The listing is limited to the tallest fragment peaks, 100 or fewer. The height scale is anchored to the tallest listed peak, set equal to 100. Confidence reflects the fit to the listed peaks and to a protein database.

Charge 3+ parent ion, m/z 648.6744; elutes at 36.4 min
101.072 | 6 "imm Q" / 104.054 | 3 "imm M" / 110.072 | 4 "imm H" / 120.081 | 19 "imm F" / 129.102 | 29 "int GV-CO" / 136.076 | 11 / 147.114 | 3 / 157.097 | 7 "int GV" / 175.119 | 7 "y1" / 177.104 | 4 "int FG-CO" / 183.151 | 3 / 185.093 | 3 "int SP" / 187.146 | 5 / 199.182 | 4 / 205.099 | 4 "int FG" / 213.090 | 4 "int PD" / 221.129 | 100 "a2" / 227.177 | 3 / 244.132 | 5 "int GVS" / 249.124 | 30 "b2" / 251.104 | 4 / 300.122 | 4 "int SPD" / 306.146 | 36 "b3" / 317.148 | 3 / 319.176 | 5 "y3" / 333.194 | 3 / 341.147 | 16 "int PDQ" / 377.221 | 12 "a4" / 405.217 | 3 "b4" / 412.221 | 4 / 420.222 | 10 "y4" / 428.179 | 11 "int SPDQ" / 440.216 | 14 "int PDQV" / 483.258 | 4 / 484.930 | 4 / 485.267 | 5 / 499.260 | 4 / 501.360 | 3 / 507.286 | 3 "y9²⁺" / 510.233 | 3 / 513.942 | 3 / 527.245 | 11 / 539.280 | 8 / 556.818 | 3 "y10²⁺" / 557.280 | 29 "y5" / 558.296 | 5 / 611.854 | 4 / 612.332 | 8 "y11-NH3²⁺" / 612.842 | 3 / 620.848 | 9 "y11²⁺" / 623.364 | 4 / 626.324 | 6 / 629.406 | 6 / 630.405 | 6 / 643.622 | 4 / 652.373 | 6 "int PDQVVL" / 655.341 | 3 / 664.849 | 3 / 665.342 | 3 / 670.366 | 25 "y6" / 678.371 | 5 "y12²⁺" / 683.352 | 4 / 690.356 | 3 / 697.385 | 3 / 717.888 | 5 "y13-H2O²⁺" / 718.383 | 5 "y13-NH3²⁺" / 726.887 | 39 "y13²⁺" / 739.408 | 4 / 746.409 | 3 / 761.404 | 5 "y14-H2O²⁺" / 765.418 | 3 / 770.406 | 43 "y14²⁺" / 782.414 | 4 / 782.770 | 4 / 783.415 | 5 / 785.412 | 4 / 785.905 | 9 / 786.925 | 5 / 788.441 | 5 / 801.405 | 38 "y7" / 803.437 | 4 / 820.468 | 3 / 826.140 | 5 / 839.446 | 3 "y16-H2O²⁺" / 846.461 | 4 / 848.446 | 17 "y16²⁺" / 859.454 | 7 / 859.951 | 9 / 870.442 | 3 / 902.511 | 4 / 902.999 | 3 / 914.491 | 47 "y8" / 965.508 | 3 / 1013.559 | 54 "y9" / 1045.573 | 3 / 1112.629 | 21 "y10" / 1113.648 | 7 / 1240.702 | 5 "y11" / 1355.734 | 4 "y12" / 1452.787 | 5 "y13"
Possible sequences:
1. TFGVSPDQVVLMIHTGSR - confident
Monoisotopic mass: 1942.9935 Da
Cleavages seen: 15 of 17
Protein's organism: Methanococcus maripaludis

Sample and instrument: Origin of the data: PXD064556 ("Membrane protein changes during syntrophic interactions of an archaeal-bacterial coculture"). Organisms in this study: Nitratidesulfovibrio vulgaris str. Hildenborough and Methanococcus maripaludis S2. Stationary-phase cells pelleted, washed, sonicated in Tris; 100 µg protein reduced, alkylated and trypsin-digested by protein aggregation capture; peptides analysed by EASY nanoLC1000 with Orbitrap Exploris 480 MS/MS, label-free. The protein sample was treated with trypsin for digestion. Instrument: Orbitrap Exploris 480 (fragmentation by HCD).